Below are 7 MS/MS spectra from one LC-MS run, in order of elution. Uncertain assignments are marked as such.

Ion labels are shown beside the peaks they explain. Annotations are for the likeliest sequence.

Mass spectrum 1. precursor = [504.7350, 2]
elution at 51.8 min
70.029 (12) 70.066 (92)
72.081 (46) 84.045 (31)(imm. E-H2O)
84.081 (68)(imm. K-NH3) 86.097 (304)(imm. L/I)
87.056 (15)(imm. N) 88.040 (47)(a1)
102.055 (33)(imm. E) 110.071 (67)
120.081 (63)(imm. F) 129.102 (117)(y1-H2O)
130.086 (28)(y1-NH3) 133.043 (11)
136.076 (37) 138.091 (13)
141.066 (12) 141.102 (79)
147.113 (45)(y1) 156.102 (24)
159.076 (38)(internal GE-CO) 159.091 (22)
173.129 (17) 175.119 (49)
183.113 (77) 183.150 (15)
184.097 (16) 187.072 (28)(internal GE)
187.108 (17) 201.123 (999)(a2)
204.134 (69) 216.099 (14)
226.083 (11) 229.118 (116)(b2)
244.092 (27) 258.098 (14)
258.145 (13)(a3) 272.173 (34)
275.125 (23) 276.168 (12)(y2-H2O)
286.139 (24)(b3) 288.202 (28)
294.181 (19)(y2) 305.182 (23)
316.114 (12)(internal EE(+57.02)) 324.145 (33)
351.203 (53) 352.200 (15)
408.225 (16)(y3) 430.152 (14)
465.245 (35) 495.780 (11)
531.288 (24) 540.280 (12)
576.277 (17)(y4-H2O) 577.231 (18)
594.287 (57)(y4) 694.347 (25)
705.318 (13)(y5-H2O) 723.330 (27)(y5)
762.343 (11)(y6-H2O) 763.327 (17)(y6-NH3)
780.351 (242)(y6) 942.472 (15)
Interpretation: DLGEE(+57.02)NFK [moderate]

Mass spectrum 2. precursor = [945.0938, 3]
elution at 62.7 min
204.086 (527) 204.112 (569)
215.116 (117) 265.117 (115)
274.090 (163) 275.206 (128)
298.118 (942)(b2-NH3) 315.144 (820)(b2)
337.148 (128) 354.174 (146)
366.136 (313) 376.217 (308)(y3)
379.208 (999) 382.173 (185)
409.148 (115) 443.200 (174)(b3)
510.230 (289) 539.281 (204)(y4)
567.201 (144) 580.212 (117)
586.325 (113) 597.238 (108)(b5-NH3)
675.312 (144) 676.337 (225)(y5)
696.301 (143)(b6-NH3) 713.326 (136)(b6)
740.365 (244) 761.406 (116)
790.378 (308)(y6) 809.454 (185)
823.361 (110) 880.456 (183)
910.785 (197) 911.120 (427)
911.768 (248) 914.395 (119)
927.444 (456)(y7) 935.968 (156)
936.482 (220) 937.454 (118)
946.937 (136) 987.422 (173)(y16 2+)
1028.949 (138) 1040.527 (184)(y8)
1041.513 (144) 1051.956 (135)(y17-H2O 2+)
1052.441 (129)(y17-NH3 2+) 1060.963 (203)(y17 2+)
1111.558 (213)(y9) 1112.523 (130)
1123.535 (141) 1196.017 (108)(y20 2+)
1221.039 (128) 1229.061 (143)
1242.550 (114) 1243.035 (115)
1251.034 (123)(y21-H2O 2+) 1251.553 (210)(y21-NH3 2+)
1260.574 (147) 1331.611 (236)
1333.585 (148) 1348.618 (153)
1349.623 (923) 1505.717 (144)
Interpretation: WQQGNVFSC(+57.02)SVM(+15.99)H(+15.99)EALHNHYTQK [moderate]

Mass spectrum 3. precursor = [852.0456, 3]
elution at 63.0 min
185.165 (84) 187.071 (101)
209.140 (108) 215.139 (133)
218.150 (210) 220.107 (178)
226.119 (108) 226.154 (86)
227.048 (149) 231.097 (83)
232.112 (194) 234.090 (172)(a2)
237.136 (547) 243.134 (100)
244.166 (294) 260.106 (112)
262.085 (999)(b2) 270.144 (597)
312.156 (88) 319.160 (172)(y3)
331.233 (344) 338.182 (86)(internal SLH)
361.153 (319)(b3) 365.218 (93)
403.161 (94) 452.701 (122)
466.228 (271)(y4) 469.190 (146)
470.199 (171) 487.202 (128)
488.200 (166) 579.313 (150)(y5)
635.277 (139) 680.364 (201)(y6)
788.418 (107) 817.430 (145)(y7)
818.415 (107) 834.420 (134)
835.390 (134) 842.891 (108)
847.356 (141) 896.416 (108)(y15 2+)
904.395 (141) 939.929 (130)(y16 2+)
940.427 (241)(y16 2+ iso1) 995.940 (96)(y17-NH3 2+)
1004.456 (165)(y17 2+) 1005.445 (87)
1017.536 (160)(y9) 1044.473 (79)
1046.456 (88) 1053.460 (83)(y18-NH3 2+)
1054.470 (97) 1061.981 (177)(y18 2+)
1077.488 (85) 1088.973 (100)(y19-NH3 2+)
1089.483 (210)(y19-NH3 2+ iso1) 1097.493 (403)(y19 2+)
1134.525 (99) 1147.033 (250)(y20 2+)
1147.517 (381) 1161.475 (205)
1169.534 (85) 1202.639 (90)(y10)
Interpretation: TC(+57.02)VADESAENC(+57.02)DK(+57.02)SLHTLFGDK [moderate]; else TC(+57.02)VADESAENC(+57.02)D(+57.02)KSLHTLFGDK [very low]; else TC(+57.02)VADESAE(+57.02)NC(+57.02)DKSLHTLFGDK [very low]

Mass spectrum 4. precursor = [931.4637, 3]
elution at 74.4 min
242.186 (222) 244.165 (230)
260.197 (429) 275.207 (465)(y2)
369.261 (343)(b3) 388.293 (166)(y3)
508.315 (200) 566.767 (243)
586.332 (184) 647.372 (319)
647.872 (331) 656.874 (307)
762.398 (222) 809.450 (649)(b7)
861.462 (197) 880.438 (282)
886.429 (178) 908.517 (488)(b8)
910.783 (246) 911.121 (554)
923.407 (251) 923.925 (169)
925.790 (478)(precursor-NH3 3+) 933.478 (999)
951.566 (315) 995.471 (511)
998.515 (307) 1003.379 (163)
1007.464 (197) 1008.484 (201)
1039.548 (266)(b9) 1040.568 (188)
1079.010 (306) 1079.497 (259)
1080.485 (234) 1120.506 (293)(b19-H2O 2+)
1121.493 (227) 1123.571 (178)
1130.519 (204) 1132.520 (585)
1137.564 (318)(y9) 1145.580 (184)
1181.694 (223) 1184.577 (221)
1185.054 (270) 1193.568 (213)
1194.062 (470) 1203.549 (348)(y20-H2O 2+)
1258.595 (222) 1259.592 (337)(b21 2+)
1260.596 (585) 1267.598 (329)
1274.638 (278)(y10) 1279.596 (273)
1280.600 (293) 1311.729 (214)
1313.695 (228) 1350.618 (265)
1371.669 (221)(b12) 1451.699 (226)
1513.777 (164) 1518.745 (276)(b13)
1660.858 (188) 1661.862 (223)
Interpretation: LVRPEVDVMC(+57.02)TAFHD(+14.02)NEETFLKK [moderate]

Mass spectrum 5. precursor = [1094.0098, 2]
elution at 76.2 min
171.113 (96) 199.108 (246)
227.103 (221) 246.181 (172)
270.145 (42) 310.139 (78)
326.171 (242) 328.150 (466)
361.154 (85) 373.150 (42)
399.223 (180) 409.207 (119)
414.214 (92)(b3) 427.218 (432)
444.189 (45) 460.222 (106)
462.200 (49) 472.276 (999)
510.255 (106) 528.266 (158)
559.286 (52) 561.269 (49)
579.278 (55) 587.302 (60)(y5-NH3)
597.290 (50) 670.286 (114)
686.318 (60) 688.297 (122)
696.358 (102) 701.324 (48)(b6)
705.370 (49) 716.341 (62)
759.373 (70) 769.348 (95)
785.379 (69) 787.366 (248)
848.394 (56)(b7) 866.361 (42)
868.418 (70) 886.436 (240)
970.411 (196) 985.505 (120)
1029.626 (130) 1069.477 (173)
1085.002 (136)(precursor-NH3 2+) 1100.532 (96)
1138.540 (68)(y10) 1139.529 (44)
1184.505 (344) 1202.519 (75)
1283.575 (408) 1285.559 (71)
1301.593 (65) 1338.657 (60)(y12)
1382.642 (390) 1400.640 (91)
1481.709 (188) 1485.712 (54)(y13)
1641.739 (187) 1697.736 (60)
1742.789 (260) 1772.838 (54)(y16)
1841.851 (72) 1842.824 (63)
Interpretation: LYHSEAFTVNFGDTEEAKK picked at isotope +1 [low]

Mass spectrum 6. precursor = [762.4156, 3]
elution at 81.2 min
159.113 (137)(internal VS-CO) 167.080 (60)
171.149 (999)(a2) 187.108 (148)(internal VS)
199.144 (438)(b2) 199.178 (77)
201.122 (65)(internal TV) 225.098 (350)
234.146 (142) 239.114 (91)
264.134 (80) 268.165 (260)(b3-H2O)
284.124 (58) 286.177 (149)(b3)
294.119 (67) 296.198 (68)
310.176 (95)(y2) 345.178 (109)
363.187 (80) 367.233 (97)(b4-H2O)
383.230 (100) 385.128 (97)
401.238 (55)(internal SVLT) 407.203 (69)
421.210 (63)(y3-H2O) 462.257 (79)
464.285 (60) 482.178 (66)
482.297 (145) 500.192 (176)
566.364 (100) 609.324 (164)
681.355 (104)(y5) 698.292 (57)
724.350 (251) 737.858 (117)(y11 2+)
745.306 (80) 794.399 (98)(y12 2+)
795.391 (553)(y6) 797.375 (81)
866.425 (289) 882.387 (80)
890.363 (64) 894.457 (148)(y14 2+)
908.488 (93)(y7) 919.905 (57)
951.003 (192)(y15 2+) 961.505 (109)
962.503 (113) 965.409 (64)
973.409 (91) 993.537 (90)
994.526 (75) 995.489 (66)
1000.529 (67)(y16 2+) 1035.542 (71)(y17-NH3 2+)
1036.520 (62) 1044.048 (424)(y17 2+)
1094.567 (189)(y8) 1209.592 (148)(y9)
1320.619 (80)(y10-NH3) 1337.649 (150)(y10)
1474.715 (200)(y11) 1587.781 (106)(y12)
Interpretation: VVSVLTVLHQDWLNGK(+57.02)EYK [moderate]; else VVSVLTVLHQDWLNGKE(+57.02)YK [very low]

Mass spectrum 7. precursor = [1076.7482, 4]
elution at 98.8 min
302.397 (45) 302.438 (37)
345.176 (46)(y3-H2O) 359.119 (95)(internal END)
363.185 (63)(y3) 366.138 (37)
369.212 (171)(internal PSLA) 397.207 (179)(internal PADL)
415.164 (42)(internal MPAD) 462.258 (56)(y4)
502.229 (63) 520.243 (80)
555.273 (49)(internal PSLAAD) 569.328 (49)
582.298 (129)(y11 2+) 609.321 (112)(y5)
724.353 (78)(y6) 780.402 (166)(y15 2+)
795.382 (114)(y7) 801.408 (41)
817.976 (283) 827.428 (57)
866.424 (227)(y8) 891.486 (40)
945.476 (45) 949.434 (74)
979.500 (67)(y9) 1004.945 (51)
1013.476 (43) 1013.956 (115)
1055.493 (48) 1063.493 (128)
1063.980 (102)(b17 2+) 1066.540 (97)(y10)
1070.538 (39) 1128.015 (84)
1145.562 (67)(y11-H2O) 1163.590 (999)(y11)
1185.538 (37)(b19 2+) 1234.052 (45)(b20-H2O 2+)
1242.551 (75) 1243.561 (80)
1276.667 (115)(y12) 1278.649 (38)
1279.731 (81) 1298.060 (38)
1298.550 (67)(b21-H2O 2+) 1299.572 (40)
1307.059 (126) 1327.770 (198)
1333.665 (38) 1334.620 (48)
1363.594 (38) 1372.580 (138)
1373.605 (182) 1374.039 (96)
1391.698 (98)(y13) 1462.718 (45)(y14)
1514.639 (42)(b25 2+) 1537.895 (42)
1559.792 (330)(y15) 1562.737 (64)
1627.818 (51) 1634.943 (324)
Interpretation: (+43.01)-EC(+57.02)C(+57.02)EKPLLEKSHC(+57.02)IAEVENDEMPADLPSLAADFVESK [very low]; else EC(+57.02)C(+57.02)EK(+43.01)PLLEKSHC(+57.02)IAEVENDEMPADLPSLAADFVESK [very low]; else EC(+57.02)C(+57.02)EKPLLEK(+43.01)SHC(+57.02)IAEVENDEMPADLPSLAADFVESK [very low]

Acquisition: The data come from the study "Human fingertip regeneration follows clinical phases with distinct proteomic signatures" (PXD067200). Species of origin: Homo sapiens. Experimental condition: material: wound fluid; clinical group: fingertip amputation wound; treatment: silicone finger cap. The digesting enzyme was trypsin. What were the spectra measured on? Q Exactive HF.